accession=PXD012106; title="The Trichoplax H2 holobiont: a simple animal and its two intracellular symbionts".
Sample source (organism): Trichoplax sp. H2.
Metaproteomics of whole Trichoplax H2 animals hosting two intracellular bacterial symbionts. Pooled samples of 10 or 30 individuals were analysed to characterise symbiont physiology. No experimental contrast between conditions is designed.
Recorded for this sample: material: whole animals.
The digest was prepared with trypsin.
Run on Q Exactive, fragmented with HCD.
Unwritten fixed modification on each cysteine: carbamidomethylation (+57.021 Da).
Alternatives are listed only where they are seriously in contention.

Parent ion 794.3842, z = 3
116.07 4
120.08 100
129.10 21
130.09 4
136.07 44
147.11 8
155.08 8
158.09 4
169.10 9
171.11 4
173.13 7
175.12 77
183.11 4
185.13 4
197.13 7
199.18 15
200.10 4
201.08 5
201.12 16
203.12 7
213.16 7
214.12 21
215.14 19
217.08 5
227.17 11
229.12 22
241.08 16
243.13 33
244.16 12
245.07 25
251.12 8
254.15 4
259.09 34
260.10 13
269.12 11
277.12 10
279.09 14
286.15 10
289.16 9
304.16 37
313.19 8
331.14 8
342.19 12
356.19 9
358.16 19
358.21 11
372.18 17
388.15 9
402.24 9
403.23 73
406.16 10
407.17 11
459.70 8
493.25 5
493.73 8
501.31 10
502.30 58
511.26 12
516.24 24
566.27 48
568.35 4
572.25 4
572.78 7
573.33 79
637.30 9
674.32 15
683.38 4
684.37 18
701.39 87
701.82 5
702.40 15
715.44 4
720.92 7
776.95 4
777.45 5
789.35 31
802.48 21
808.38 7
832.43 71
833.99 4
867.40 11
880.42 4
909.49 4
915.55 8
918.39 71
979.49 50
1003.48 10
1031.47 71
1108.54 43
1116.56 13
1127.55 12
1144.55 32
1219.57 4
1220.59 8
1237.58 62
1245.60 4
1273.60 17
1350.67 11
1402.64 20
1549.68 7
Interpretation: ERGPAYDELIEEFMQAVVER
Certainty: very high, 99%
Modified residues: none
Chemical formula: C104H161N27O35S
Calculated monoisotopic mass: 2380.1369 Da
Error: -2.6 ppm
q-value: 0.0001
Order taken from the database: E1-R2, G3-A5
Peak identities: Imm-F at 120.08 | Imm-Y at 136.07 | internal GP at 155.08 | y1-17 at 158.09 | internal PA at 169.10 | internal AV at 171.11 | y1 at 175.12 | internal LI-28 at 199.18 | internal QA at 200.10 | internal VE-28 at 201.12 | internal EL-28 at 215.14 | internal DE-28 at 217.08 | internal LI at 227.17 | internal VE at 229.12 | internal EE-18 at 241.08 | internal EL at 243.13 | internal DE at 245.07 | internal EE at 259.09 | internal MQ at 260.10 | b2-17 at 269.12 | internal EF at 277.12 | b2 at 286.15 | y2 at 304.16 | internal MQA at 331.14 | y6-18^2 at 342.19 | internal DEL at 358.16 | internal IEE at 372.18 | internal EEF-18 at 388.15 | y3 at 403.23 | internal EEF at 406.16 | internal FMQ at 407.17 | b8^2 at 459.70 | b5-18 at 493.25 | y4 at 502.30 | b5 at 511.26 | b9^2 at 516.24 | b10^2 at 572.78 | y5 at 573.33 | b11^2 at 637.30 | b6 at 674.32 | y6-18 at 683.38 | y6-17 at 684.37 | y6 at 701.39 | b12^2 at 701.82 | b7 at 789.35 | y7 at 832.43 | b8 at 918.39 | y8 at 979.49 | a9 at 1003.48 | b9 at 1031.47 | y9 at 1108.54 | a10 at 1116.56 | b10 at 1144.55 | y10-18 at 1219.57 | y10 at 1237.58 | a11 at 1245.60 | b11 at 1273.60 | y11 at 1350.67 | b12 at 1402.64
Probably co-isolated: KPLVIIAEDIDGEALSTLVLNR (3+), giving y2 at 289.16 | y3 at 402.24 | y4 at 501.31 | y6 at 715.44 | y7 at 802.48 | y8 at 915.55